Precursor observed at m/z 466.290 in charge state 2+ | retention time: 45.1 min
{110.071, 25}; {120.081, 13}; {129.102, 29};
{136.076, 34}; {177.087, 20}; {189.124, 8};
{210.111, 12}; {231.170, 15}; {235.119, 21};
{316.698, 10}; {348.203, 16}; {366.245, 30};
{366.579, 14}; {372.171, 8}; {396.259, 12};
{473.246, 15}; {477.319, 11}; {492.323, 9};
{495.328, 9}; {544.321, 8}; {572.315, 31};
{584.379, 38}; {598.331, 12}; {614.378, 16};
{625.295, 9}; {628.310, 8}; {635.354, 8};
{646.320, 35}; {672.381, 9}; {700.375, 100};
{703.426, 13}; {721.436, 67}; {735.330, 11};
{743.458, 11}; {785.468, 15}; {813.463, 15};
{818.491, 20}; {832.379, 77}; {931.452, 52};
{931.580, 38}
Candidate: LPHPGLKVA, very high
Formula: C44H74N12O10 | Monoisotopic mass: 930.5651 Da | Bond coverage: 4 of 8 | Precursor neutral mass: 930.565 Da | Order not shown by the fragments: P4-K7, V8-A9
Peak annotations:
110.071,H immonium
189.124,y2
348.203,b3
396.259,internal PGLK
495.328,internal PGLKV
584.379,y6
721.436,y7
743.458,b7
818.491,y8
931.580,parent

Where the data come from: The sample was taken from Homo sapiens. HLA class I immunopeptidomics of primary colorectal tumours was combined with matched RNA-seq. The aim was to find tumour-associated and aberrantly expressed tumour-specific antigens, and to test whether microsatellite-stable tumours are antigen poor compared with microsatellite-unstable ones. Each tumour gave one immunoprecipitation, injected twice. The sample: material: primary tumor tissue (colon); clinical group: colorectal adenocarcinoma; extract: HLA class I peptides (W6/32 immunoprecipitation). The analysis was done without digesting the sample with a protease. Note that the instrument was Orbitrap Ascend.